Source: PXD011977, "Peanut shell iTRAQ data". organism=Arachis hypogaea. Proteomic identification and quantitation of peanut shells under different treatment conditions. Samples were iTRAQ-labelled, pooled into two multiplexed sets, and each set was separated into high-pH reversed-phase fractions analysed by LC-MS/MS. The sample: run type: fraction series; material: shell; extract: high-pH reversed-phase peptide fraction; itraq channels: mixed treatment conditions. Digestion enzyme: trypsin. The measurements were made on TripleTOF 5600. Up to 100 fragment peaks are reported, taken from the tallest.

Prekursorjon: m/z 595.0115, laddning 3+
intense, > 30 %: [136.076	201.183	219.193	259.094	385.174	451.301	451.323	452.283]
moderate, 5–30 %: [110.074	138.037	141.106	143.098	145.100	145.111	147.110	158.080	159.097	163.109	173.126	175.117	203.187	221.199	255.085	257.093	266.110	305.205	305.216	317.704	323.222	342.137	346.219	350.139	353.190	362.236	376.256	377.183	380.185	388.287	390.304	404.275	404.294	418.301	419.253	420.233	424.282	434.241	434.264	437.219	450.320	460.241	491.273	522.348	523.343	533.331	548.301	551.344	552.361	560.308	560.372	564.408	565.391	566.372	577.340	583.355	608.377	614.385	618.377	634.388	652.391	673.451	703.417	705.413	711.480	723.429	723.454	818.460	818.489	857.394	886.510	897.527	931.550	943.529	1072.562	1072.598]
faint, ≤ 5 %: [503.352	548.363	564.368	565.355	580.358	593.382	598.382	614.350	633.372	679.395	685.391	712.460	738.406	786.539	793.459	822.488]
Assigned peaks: 136.076 imm Y, 305.216 intact tag, 424.282 a1, 451.323 y1, 452.283 b1, 533.331 b2-H2O, 551.344 b2, 564.408 y2, 634.388 b3-H2O, 652.391 b3, 705.413 b4-H2O, 711.480 y3, 723.429 b4, 822.488 y4-H2O, 886.510 b5, 897.527 y5, 943.529 b6, 1072.562 b7
Candidates:
- (itraq8)-FVTAYGEFLK(itraq8) [secure, 99%]
Modifications: an iTRAQ 8-plex tag on the N-terminus and an iTRAQ 8-plex tag on K10; Monoisotopic mass: 1782.0177 Da; Matched intensity: 27%; Bond coverage: 9 of 9; Measured neutral mass: 1782.013 Da; Order not fixed by the main ion series: none